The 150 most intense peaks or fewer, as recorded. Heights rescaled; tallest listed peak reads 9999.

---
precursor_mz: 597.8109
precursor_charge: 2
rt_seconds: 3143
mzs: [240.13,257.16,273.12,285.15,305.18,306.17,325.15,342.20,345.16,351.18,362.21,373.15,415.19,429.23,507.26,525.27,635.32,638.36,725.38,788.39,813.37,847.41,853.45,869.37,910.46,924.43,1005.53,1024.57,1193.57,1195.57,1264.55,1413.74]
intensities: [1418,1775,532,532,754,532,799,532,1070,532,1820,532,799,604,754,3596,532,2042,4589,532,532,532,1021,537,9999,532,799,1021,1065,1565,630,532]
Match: GNIGQSIYGASK
ID confidence: almost certain, 99%
Competing matches: none
Mods: none | Formula: C51H83N15O18 | Precursor error: +2.7 ppm | Intensity explained: 66% | Bond coverage: 6 of 11 | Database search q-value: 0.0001 | Neutral mass: 1193.607 Da | Residues whose order the peaks leave open: G1-I3, G9-K12
Annotation: a3+ at 257.16, int GQS at 273.12, b3+ at 285.15, b4-NH3+ at 325.15, y4+ at 362.21, y5-H2O+ at 507.26, y5+ at 525.27, y6+ at 638.36, y7+ at 725.38, y8+ at 853.45, y9+ at 910.46, y10-H2O+ at 1005.53

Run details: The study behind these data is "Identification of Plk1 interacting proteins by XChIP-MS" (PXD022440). Organism: Xenopus laevis. The sample: material: chromatin immunoprecipitate from sperm nuclei replicated in egg extract; extract: formaldehyde cross-linked chromatin immunoprecipitation, in-gel tryptic digest. Cleaved with trypsin. The mass spectrometer was TripleTOF 4600.